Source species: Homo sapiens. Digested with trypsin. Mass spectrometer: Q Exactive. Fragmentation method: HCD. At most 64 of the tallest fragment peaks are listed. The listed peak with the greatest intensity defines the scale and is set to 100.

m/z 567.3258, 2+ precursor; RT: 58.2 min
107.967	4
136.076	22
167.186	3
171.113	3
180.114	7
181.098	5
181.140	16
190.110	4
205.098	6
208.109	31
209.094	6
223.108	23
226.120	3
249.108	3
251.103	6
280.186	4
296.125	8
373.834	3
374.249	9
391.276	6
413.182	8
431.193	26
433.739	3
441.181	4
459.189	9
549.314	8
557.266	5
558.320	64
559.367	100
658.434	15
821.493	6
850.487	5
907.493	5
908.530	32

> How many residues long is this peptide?
The peptide has 10 residues.

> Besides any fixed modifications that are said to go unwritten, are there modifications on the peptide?
Yes. On the peptide: a heavy SILAC label on R10.

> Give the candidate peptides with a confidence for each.
QPSYVPAPLR(+6.02)
Probability: 99%

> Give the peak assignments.
559.367 → y5
558.320 → precursor-H2O²⁺
908.530 → y8
208.109 → b2-H2O
223.108 → SY-CO internal
136.076 → immonium Y
181.140 → y1
658.434 → y6
459.189 → b4-NH3
374.249 → y3-NH3
296.125 → b3-NH3
821.493 → y7
209.094 → b2-NH3
251.103 → SY internal
391.276 → y3
557.266 → b5-H2O
280.186 → y5²⁺
226.120 → b2

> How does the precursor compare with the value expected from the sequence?
Theoretical m/z = 567.3241, thus error = +3.0 ppm.

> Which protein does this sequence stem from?
LIM domain only protein 7 (LMO7, Q8WWI1), residues 320 to 329.

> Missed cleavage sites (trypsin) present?
No missed sites.